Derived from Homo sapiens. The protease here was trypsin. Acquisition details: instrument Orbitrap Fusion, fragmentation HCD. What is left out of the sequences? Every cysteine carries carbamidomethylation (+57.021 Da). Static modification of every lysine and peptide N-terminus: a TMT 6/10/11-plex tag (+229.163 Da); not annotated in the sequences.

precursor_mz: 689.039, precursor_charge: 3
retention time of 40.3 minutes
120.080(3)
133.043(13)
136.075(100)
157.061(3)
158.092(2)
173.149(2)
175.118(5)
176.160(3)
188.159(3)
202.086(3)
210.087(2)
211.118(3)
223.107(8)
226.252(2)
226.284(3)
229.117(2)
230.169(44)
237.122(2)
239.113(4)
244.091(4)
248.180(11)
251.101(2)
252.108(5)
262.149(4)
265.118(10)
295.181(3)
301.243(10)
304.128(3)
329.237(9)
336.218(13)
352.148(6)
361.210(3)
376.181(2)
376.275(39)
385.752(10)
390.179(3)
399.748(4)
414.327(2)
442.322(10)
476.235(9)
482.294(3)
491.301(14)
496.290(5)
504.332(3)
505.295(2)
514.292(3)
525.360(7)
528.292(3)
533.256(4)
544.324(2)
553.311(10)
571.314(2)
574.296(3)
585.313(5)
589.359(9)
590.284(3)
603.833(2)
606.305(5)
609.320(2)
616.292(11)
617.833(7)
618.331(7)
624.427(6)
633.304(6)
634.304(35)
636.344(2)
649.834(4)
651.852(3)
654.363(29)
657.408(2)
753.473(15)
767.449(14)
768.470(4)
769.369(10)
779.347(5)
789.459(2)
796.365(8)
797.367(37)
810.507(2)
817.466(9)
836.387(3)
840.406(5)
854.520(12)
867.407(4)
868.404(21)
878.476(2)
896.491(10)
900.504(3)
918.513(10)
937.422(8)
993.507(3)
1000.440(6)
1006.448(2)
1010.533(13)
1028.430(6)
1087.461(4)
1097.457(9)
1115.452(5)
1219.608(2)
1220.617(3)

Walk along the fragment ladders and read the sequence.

Charge 3+ and m/z 689.039 put the neutral mass of the precursor at 2064.095 Da.

We read the y series from the C-terminus, starting from water plus a proton (19.018):
y1 376.275: +357.257 = K(+229.16)
y2 491.301: +115.026 = D
y3 654.363: +163.062 = Y
y4 767.449: +113.086 = L/I
y5 896.491: +129.042 = E
y6 1010.533: +114.042 = N
Intact peptide (MH+) less the final y ion: 1054.57 = an open gap

b fragments, read from the N-terminus, starting with one proton (1.007):
b1 329.237: +328.230 = V with the terminal +229.16
b2 442.322: +113.085 = L/I
b3 589.359: +147.037 = M(+15.99)
b5 817.466: +228.107 = a gap that may be D + L/I, or E + V, or M + P (this step gives no order)
b6 918.513: +101.047 = T

Joining the ladders at b 918.513 and y 1010.533: 137.06 = H

That gives VLM(+15.99)<228.107>THNELYDK; these steps do not settle the rest. L is written for L/I.

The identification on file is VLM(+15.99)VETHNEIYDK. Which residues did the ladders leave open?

228.107: VE, 228.111 by calculation
Its calculated mass is 2064.097 Da, and the precursor gives 2064.095.

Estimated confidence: 99%
Fragment annotation: [(376.275, "y(1) +K"), (491.301, "y(2) +D"), (654.363, "y(3) +Y"), (767.449, "y(4) +I"), (896.491, "y(5) +E"), (1010.533, "y(6) +N"), (574.296, "y(7)(2+) +H"), (329.237, "b(1) +V"), (442.322, "b(2) +L"), (589.359, "b(3) +M(+15.99)"), (817.466, "b(5) +VE"), (918.513, "b(6) +T"), (528.292, "b(7)(2+) +H"), (585.313, "b(8)(2+) +N"), (649.834, "b(9)(2+) +E"), (878.476, "y(5)-H2O"), (993.507, "y(6)-NH3"), (525.360, "b(3)-CH4SO"), (624.427, "b(4)-CH4SO"), (753.473, "b(5)-CH4SO"), (854.520, "b(6)-CH4SO"), (900.504, "b(6)-H2O"), (301.243, "a(1)"), (414.327, "a(2)"), (136.075, "imm. Y"), (230.169, "cleaved tag")]